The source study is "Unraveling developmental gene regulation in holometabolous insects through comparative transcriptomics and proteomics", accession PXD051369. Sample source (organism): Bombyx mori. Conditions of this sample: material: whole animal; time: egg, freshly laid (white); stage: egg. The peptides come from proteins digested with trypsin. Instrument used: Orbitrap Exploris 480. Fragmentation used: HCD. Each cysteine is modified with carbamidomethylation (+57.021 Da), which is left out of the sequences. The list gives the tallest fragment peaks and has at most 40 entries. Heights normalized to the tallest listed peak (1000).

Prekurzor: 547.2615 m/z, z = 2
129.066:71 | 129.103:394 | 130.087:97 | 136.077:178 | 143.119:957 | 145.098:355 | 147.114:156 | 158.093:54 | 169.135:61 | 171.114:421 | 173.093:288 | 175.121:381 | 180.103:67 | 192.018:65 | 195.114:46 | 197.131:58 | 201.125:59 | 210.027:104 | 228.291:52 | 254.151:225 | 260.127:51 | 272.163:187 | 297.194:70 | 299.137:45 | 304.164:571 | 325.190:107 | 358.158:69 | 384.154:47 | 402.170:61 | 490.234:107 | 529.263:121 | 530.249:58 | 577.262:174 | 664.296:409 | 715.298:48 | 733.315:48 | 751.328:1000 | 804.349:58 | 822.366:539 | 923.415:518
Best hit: GITASSSADER
Conf.: 99%
Mods: none; Monoisotopic mass: 1092.5047 Da; Precursor error: +3.4 ppm; Intensity explained: 78%; Backbone bonds with an ion: 8 of 10; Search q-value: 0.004; Neutral mass: 1092.508 Da; Specificity: one end was not made by the enzyme
Ions assigned:
175.121: y1
304.164: y2
490.234: y4
577.262: y5
664.296: y6
751.328: y7
822.366: y8
923.415: y9
171.114: b2
272.163: b3
158.093: y1-17
402.170: y3-17
733.315: y7-18
804.349: y8-18
254.151: b3-18
325.190: b4-18
143.119: a2
145.098: internal TA-28
173.093: internal TA
260.127: internal TAS